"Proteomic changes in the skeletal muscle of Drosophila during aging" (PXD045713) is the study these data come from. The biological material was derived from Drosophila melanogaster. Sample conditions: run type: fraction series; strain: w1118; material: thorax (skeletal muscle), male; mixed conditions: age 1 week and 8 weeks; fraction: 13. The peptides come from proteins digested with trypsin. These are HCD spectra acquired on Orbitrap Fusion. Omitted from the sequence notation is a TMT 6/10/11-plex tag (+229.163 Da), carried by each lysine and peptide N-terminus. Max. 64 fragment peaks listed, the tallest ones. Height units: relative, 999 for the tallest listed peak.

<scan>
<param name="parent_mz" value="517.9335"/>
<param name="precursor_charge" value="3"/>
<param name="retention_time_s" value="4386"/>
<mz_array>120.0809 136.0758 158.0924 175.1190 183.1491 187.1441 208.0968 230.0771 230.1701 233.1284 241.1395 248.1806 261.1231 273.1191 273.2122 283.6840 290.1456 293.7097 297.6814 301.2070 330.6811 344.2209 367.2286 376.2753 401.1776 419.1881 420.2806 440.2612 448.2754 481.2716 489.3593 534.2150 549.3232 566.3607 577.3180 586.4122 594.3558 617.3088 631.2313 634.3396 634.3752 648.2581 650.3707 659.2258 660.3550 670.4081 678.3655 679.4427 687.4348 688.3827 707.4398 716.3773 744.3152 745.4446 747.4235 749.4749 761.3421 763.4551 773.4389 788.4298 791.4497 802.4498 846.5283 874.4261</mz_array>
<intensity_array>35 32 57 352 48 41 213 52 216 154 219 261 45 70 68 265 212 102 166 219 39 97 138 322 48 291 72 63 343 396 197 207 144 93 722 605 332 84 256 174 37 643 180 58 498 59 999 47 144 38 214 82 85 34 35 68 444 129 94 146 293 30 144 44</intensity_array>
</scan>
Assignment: AFETLLNDEDR
How sure: very high, 99%
Modifications: only the fixed ones; Chemical formula: C64[13C]4H107N16[15N]O24; Share of listed intensity explained: 56%; Bonds covered: 10 of 10; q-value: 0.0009; Protein match: GH15296p (Scp1, Q8MSI2); Taxon: Drosophila melanogaster; Order not fixed by the main ion series: none
Peaks accounted for:
678.37 b4
577.32 b3
648.26 y5
660.36 b4-H2O
761.34 y6
175.12 y1
448.28 b2
791.45 b5
419.19 y3
631.23 y5-NH3
301.21 b1
230.17 whole tag
290.15 y2
534.22 y4
650.37 a4
549.32 a3
763.46 a5
773.44 b5-H2O
744.32 y6-NH3
420.28 a2
273.12 y2-NH3
273.21 a1
158.09 y1-NH3
230.08 internal ND
401.18 y3-H2O
874.43 y7
120.08 imm(F)